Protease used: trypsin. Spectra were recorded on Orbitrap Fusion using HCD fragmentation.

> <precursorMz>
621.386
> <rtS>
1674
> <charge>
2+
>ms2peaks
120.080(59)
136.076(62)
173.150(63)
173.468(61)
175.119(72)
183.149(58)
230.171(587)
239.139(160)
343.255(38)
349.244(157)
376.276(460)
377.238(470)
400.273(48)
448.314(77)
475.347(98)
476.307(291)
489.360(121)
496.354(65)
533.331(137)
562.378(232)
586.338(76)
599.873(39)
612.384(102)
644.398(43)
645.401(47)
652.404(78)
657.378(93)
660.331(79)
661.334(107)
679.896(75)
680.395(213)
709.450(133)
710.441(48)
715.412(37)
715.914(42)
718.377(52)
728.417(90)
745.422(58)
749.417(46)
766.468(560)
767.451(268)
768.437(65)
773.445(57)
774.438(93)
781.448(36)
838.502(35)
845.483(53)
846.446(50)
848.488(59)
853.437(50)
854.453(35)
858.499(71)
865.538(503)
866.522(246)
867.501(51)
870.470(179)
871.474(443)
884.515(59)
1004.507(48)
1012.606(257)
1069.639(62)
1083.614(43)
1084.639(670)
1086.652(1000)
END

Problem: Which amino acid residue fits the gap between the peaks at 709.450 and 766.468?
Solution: The step is 57.018; glycine (G) has residue mass 57.021 and matches it.

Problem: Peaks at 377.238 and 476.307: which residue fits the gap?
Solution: The gap amounts to 99.069; the matching residue is valine (V) at residue mass 99.068.

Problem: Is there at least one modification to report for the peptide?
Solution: Yes, the peptide carries a TMT 6/10/11-plex tag on the N-terminus and a TMT 6/10/11-plex tag on K7.

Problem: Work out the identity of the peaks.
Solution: 376.28 -> y1 +K(+229.16); 475.35 -> y2 +V; 562.38 -> y3 +S; 709.45 -> y4 +F; 766.47 -> y5 +G; 865.54 -> y6 +V; 377.24 -> b1 +(+229.16)-F; 476.31 -> b2 +V; 533.33 -> b3 +G; 680.40 -> b4 +F; 749.42 -> b5-H2O; 848.49 -> b6-H2O; 349.24 -> a1; 448.31 -> a2; 652.40 -> a4; 612.38 -> precursor-H2O²⁺; 120.08 -> imm. F; 230.17 -> intact tag

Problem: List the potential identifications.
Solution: (+229.16)-FVGFSVK(+229.16)
Est. probability: 0.99

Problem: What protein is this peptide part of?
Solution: Flagellar associated protein (CHLRE_02g081050v5, A0A2K3E0J7), residues 178 to 184.

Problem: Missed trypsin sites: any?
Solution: Zero.

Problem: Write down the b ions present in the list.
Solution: b1, b2, b3 and b4.

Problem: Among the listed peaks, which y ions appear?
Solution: y1, y2, y3, y4, y5 and y6.